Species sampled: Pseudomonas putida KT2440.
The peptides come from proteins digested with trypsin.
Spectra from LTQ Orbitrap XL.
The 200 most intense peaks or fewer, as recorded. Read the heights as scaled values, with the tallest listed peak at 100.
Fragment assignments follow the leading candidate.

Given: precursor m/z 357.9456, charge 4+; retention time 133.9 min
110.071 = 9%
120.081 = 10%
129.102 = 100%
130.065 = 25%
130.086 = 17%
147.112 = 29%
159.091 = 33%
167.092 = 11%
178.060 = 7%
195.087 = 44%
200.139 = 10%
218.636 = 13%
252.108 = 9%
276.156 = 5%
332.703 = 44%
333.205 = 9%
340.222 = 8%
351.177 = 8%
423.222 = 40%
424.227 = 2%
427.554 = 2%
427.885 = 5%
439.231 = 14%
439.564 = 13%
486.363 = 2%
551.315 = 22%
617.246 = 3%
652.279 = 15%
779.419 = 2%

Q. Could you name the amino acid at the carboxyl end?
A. K, lysine.

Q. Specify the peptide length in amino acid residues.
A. The peptide is 12 residues long.

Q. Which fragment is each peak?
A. [(110.071, "immonium H"), (120.081, "immonium F"), (129.102, "y1-H2O"), (130.086, "y1-NH3"), (147.112, "y1"), (159.091, "immonium W"), (167.092, "GH-CO internal"), (195.087, "GH internal"), (252.108, "GHG internal"), (276.156, "y2"), (332.703, "y5(2+)"), (333.205, "y5(2+) 13C"), (351.177, "GHGV internal"), (423.222, "y3"), (424.227, "y3 13C"), (439.231, "y11(3+)"), (439.564, "y11(3+) 13C"), (551.315, "y4"), (779.419, "y6")]

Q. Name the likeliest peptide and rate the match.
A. {"LGHGVWDLKFEK": "very high"}

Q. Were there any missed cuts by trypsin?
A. Total missed: 1 (after K9).

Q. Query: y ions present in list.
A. y1, y2, y3, y4, y5, y6 and y11.